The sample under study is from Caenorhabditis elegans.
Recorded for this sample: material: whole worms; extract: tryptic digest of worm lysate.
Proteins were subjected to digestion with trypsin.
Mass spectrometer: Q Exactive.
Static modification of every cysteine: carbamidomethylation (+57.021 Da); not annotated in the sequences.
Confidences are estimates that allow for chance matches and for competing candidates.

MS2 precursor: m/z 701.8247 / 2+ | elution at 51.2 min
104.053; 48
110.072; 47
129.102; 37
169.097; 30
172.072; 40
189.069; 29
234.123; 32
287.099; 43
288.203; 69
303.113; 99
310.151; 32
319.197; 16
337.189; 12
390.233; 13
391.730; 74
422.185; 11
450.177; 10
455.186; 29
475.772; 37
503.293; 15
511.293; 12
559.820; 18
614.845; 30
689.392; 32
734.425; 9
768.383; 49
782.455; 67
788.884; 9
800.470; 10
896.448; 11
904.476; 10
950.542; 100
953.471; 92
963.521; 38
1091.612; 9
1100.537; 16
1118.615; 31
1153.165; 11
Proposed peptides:
* MGNFGQTNYAATK (prob. 0.99)
Modifications: none; Molecular formula: C60H91N17O20S; Precursor error: +0.1 ppm; Explained intensity: 34%; Protein match: (3R)-3-hydroxyacyl-CoA dehydrogenase (dhs-25, Q19246); Protein's organism: Caenorhabditis elegans; Order not fixed by the main ion series: M1-G2, T7-Y9, A11-K13
Peak labels:
m/z 104.053: immonium M
m/z 129.102: y1-H2O
m/z 189.069: b2
m/z 303.113: b3
m/z 319.197: y3
m/z 390.233: y4
m/z 422.185: a4
m/z 450.177: b4
m/z 768.383: y7
m/z 896.448: y8
m/z 953.471: y9
m/z 1100.537: y10